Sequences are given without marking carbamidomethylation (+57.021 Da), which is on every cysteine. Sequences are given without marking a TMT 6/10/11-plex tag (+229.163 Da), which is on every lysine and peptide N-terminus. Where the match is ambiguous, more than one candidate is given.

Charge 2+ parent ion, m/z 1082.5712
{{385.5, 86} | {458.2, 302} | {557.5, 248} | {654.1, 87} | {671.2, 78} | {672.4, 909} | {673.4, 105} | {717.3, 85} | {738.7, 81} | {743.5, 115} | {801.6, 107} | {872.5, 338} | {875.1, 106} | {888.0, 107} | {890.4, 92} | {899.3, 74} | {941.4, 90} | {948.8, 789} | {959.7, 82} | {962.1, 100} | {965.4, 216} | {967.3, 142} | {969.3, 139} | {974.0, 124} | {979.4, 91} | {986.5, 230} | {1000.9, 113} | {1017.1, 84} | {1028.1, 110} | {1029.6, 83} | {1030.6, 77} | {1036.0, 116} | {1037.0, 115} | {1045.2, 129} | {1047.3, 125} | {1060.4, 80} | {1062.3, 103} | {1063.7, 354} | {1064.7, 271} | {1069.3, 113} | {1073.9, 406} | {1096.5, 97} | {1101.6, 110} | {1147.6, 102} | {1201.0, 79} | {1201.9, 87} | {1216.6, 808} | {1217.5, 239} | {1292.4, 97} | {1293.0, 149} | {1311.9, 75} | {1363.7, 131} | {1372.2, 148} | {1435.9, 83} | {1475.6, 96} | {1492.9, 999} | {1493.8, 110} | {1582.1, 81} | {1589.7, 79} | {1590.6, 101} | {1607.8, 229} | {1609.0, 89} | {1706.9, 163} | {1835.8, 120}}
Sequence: VEVDAENDDFLLSLLSR [99%]
Modified residues: only the fixed ones; Precursor error: +0.8 ppm; Matched intensity: 62%; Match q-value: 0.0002
Peak assignments:
{{385.5, 86} <n/a> | {458.2, 302} <b2> | {557.5, 248} <b3> | {654.1, 87} <n/a> | {671.2, 78} <n/a> | {672.4, 909} <b4> | {673.4, 105} <b4 M+1> | {717.3, 85} <n/a> | {738.7, 81} <n/a> | {743.5, 115} <b5> | {801.6, 107} <y7> | {872.5, 338} <b6> | {875.1, 106} <n/a> | {888.0, 107} <n/a> | {890.4, 92} <n/a> | {899.3, 74} <n/a> | {941.4, 90} <n/a> | {948.8, 789} <y8> | {959.7, 82} <n/a> | {962.1, 100} <n/a> | {965.4, 216} <n/a> | {967.3, 142} <n/a> | {969.3, 139} <n/a> | {974.0, 124} <n/a> | {979.4, 91} <n/a> | {986.5, 230} <b7> | {1000.9, 113} <n/a> | {1017.1, 84} <n/a> | {1028.1, 110} <n/a> | {1029.6, 83} <n/a> | {1030.6, 77} <n/a> | {1036.0, 116} <n/a> | {1037.0, 115} <n/a> | {1045.2, 129} <n/a> | {1047.3, 125} <n/a> | {1060.4, 80} <n/a> | {1062.3, 103} <n/a> | {1063.7, 354} <y9> | {1064.7, 271} <y9 M+1> | {1069.3, 113} <n/a> | {1073.9, 406} <precursor-H2O^2> | {1096.5, 97} <n/a> | {1101.6, 110} <b8> | {1147.6, 102} <n/a> | {1201.0, 79} <n/a> | {1201.9, 87} <n/a> | {1216.6, 808} <b9> | {1217.5, 239} <b9 M+1> | {1292.4, 97} <n/a> | {1293.0, 149} <n/a> | {1311.9, 75} <n/a> | {1363.7, 131} <b10> | {1372.2, 148} <n/a> | {1435.9, 83} <n/a> | {1475.6, 96} <n/a> | {1492.9, 999} <y13> | {1493.8, 110} <y13 M+1> | {1582.1, 81} <n/a> | {1589.7, 79} <n/a> | {1590.6, 101} <n/a> | {1607.8, 229} <y14> | {1609.0, 89} <n/a> | {1706.9, 163} <y15> | {1835.8, 120} <y16>}

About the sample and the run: This sample is of Paratrimastix pyriformis origin. Recorded for this sample: material: cells; tmt channels: differential centrifugation subcellular fractions (LOPIT). Digestion was done with trypsin. Recorded with CID fragmentation (instrument: Orbitrap Fusion). Fragment m/z values are accurate only to about 0.5.